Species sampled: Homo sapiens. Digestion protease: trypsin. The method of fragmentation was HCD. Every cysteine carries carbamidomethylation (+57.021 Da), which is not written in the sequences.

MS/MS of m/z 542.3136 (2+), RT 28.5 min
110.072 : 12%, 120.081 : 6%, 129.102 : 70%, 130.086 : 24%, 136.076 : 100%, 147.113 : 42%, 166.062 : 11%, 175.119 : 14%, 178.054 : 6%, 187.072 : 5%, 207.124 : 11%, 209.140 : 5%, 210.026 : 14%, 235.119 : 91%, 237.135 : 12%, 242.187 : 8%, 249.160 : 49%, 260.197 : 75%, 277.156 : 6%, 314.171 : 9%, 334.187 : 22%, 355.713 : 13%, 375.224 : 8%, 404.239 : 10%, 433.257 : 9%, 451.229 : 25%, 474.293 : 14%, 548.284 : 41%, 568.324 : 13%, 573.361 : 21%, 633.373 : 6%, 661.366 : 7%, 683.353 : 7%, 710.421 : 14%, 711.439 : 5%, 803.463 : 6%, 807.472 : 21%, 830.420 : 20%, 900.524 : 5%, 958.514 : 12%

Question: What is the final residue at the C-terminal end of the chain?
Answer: K = lysine.

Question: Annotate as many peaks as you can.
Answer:
147.113 y1
260.197 y2
375.224 y3
474.293 y4
573.361 y5
710.421 y6
355.713 y6(2+)
807.472 y7
404.239 y7(2+)
277.156 b2
129.102 y1-H2O
130.086 y1-NH3
242.187 y2-H2O
249.160 a2
207.124 PH-CO internal
209.140 HV-CO internal
235.119 PH internal
237.135 HV internal
314.171 VVD internal
334.187 PHV internal
433.257 PHVV internal
451.229 HVVD internal
548.284 PHVVD internal
661.366 PHVVDL internal
110.072 H immonium
136.076 Y immonium

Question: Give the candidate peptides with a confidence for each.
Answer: LYPHVVDLK
Est. probability: 0.99

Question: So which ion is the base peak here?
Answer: The peak at m/z 136.076 is assigned to Y immonium, which represents the immonium ion of tyrosine.